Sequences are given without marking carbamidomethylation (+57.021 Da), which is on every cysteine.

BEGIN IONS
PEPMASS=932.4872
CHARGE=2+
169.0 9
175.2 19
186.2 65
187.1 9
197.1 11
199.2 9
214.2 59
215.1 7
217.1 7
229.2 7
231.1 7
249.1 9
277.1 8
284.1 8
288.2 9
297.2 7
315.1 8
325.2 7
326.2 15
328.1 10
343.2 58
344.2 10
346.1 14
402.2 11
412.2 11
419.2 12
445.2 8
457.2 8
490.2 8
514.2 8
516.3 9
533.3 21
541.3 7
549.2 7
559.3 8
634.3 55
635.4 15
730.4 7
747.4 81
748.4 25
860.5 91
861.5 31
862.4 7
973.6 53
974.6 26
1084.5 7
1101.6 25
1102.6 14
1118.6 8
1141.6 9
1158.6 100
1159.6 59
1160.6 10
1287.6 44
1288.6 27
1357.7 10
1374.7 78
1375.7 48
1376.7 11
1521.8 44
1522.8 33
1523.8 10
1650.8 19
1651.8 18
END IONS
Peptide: NVEFSEGQIILTNMLR
Posterior probability: 0.99
Competing matches: none close
Mods: none
Molecular formula: C81H134N22O26S
Precursor error: +2.0 ppm
Bonds covered: 14 of 15
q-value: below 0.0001
Source protein: Lipocalin-like domain-containing protein (Tery_3823, Q10Y07)
Protein's organism: Trichodesmium erythraeum
Order taken from the database: N1-V2
Annotated peaks: y1 = 175.2, a2 = 186.2, b2-NH3 = 197.1, b2 = 214.2, y2 = 288.2, a3 = 315.1, b3-H2O = 325.2, b3-NH3 = 326.2, b3 = 343.2, y3-NH3 = 402.2, y3 = 419.2, b4 = 490.2, y4-NH3 = 516.3, y4 = 533.3, a5 = 549.2, b5-H2O = 559.3, y5 = 634.3, y5 isotope = 635.4, y6-NH3 = 730.4, y6 = 747.4, y6 isotope = 748.4, y7 = 860.5, y7 isotope = 861.5, y8 = 973.6, y8 isotope = 974.6, y9-NH3 = 1084.5, y9 = 1101.6, y9 isotope = 1102.6, y10-NH3 = 1141.6, y10 = 1158.6, y10 isotope = 1159.6, y11 = 1287.6, y11 isotope = 1288.6, y12-NH3 = 1357.7, y12 = 1374.7, y12 isotope = 1375.7, y13 = 1521.8, y13 isotope = 1522.8, y14 = 1650.8, y14 isotope = 1651.8

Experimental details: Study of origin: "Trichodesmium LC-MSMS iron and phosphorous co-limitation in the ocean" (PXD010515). The origin of the sample is Trichodesmium erythraeum IMS101. Recorded for this sample: strain: IMS101. The sample was digested using trypsin. The mass spectrometer was Orbitrap Fusion. Expect fragment mass errors of up to 0.5 m/z.